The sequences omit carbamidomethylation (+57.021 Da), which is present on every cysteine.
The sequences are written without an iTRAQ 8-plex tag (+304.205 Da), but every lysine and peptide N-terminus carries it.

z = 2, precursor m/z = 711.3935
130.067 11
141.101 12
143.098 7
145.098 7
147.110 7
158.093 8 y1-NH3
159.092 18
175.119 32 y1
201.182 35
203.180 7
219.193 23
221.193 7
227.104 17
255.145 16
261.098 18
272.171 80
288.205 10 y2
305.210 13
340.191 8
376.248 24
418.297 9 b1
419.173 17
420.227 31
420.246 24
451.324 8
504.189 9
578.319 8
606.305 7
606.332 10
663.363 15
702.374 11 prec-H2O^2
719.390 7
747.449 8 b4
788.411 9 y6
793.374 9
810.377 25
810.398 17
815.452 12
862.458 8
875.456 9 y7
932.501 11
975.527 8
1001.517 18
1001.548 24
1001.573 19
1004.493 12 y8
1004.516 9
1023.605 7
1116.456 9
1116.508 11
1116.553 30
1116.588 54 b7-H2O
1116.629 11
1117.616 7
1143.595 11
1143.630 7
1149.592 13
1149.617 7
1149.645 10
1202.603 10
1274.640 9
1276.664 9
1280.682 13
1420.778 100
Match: IESLEEEIR (confidence 99%)
Modifications: only the fixed ones; Formula: C54[13C]7H104N15[15N]O22; Share of listed intensity explained: 16%; Bond coverage: 6 of 8; From protein: Glial fibrillary acidic protein (GFAP, A0ABI7WV05); Protein positions: 190-198; Species: Felis catus; Neutral mass: 1420.772 Da; Residues the ladder does not order: none

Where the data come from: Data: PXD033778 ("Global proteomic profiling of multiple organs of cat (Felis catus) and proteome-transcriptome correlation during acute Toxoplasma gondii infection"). Species sampled: Felis catus. The sample: time: 7 days post-infection. The protease used was trypsin. Spectra were acquired on TripleTOF 5600.